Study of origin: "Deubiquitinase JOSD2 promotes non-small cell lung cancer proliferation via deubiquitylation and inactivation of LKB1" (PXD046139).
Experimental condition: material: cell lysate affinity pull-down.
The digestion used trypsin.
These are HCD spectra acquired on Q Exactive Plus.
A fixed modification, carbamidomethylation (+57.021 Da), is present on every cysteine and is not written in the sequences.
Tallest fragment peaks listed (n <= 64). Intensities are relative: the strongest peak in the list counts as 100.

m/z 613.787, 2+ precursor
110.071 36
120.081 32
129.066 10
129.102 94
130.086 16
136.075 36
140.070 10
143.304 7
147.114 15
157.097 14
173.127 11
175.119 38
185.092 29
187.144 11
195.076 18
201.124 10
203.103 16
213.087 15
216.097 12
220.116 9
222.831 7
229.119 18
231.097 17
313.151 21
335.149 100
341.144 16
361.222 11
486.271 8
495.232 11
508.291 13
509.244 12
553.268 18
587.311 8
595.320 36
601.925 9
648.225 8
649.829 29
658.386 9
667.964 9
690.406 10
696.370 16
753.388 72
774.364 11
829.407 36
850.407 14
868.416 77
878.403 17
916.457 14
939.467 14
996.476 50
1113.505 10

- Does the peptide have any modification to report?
  Yes, report deamidation on N5.

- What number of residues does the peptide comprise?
  12 amino acid residues.

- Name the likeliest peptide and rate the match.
  ETGAN(deam)GTSFSVR
Assignment confidence: confident, 99%

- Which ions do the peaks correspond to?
  y1 = 175.119 | y3 = 361.222 | y4 = 508.291 | y5 = 595.320 | y6 = 696.370 | y7 = 753.388 | y8 = 868.416 | y10 = 996.476 | b2 = 231.097 | y8-H2O = 850.407 | b2-H2O = 213.087 | b4-H2O = 341.144 | a2 = 203.103 | imm F = 120.081

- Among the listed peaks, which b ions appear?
  b2.

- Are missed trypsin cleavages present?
  No.

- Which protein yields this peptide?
  Peregrin (BRPF1, P55201), residues 428 to 439.